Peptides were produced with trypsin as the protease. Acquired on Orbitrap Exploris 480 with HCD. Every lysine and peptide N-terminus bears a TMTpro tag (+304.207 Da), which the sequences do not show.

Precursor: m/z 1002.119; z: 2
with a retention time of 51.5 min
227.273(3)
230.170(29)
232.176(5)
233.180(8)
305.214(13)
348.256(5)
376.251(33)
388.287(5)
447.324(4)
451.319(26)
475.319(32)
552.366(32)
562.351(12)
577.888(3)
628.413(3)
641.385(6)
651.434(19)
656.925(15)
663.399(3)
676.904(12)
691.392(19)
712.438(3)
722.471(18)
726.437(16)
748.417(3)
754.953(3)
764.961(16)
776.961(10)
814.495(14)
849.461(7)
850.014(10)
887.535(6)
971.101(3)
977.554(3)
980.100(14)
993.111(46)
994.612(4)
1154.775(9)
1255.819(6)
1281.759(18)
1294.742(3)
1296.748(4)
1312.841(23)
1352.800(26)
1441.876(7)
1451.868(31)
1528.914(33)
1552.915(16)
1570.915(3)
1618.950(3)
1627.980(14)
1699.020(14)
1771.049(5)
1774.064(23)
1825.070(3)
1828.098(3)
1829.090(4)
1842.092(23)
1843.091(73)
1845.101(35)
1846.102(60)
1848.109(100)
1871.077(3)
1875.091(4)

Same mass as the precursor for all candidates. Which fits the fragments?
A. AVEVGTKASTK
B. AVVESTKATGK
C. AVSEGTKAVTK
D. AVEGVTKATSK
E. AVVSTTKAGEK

AVSEGTKAVTK, labeled C. Number of matched b and y ions: 12 for A, 9 for B, 29 for C, 9 for D and 10 for E.

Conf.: firm, 99%
Interpreted peaks: 305.214 (cleaved tag) | 348.256 (a1) | 376.251 (b1) | 447.324 (a2) | 451.319 (y1) | 475.319 (b2) | 552.366 (y2) | 562.351 (b3) | 577.888 (y5++) | 628.413 (y6++) | 641.385 (b7++) | 651.434 (y3) | 656.925 (y7++) | 663.399 (a4) | 676.904 (b8++) | 691.392 (b4) | 712.438 (y8-H2O++) | 722.471 (y4) | 726.437 (b9++) | 748.417 (b5) | 764.961 (y9++) | 776.961 (b10++) | 814.495 (y10++) | 849.461 (b6) | 993.111 (precursor-H2O++) | 1154.775 (y5) | 1255.819 (y6) | 1281.759 (b7) | 1312.841 (y7) | 1352.800 (b8) | 1441.876 (y8) | 1451.868 (b9) | 1528.914 (y9) | 1552.915 (b10) | 1627.980 (y10)